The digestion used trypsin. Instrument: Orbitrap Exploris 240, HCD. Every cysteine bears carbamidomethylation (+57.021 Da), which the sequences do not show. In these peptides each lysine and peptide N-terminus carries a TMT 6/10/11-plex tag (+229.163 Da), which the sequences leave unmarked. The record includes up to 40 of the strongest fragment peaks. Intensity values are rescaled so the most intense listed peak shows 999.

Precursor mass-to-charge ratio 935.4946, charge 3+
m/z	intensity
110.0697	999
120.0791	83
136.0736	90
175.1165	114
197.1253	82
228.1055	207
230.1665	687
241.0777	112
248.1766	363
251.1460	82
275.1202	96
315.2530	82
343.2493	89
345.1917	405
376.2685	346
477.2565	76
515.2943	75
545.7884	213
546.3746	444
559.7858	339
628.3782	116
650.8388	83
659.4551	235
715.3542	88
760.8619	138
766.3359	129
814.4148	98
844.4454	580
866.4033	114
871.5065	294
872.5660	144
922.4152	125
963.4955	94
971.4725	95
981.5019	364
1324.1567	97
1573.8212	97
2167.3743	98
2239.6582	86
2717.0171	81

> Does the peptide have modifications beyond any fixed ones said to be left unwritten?
Yes. Modification entry: deamidation on N1.

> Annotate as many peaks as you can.
376.2685 [y1]; 546.3746 [y3]; 659.4551 [y4]; 872.5660 [y6]; 1573.8212 [y12]; 345.1917 [b1]; 515.2943 [b3]; 628.3782 [b4]; 844.4454 [b6]; 981.5019 [b7]; 559.7858 [b8^2+]; 760.8619 [b11^2+]; 963.4955 [b7-H2O]; 251.1460 [int HI]; 275.1202 [int HH]; 110.0697 [imm. H]; 230.1665 [whole tag]

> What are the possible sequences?
N[+0.9840]GLLTDHHICEINGQNVIGLK [secure, 99%]

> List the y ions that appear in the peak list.
y1, y3, y4, y6 and y12.